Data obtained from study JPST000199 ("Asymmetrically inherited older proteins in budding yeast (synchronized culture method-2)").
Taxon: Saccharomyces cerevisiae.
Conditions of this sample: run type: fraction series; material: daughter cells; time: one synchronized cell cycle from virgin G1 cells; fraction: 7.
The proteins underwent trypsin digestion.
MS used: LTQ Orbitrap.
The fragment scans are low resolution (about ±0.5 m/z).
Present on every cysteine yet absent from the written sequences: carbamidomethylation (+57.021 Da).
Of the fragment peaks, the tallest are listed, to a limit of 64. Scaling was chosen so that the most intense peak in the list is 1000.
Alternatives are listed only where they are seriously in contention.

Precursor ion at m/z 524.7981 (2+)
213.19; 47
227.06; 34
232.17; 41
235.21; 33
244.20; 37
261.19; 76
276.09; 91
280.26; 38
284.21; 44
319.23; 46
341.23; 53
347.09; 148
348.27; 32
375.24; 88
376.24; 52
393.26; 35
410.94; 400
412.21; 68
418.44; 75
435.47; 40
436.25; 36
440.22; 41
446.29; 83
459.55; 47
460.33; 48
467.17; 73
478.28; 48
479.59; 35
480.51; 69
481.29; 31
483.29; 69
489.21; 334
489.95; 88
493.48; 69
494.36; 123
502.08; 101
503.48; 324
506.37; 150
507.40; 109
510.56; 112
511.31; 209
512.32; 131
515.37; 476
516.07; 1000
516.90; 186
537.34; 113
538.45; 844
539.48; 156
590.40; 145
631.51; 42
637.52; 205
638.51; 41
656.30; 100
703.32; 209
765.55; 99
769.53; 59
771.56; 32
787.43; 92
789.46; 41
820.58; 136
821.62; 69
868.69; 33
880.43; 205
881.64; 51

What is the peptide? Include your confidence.
  APDQVPLFR[Label:13C(6)] [secure]

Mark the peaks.
284.21 b(3); 319.23 y(5)++; 412.21 b(4); 483.29 a(5); 489.21 y(8)++; 494.36 b(5)-NH3; 511.31 b(5); 516.07 precursor-H2O++; 538.45 y(4); 539.48 y(4) isotope; 590.40 b(6)-H2O; 637.52 y(5); 638.51 y(5) isotope; 765.55 y(6); 880.43 y(7)

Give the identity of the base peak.
Ion precursor-H2O++ is the peak at m/z 516.07: the whole peptide after loss of water.

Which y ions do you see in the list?
y4, y5, y6, y7 and y8.